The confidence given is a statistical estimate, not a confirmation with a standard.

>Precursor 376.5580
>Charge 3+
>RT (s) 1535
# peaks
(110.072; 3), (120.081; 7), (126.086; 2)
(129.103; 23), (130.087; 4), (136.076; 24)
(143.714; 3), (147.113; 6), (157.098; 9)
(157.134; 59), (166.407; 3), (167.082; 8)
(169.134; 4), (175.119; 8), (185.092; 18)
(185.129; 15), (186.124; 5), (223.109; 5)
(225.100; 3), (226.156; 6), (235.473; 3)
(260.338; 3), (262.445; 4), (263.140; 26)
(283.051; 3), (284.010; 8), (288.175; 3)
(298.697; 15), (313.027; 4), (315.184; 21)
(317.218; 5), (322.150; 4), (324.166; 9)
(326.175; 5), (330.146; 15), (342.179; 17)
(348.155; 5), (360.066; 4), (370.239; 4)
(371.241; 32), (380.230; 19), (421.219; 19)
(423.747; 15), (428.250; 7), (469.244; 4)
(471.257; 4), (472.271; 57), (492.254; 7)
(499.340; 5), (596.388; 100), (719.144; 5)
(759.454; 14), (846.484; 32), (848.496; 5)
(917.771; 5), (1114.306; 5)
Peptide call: ALPSYPKPVR
Estimated probability: 99%
Mods: none | Theoretical neutral mass: 1126.6499 Da | Precursor error: +2.0 ppm | Bond coverage: 7 of 9 | Measured neutral mass: 1126.652 Da | Order not fixed by the main ion series: A1-L2, P8-V9
Peak annotations: [(136.08, "immonium Y"), (157.10, "internal PS-CO"), (157.13, "a2"), (167.08, "internal PS-H2O"), (175.12, "y1"), (185.09, "internal PS"), (185.13, "b2"), (186.12, "y3²⁺"), (226.16, "internal PK"), (298.70, "y5²⁺"), (315.18, "y8³⁺"), (330.15, "internal PSY-H2O"), (348.16, "internal PSY"), (371.24, "y3"), (380.23, "y6²⁺"), (423.75, "y7²⁺"), (472.27, "y8²⁺"), (499.34, "y4"), (596.39, "y5"), (759.45, "y6"), (846.48, "y7")]

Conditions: The sample comes from Homo sapiens. Fragmentation: HCD.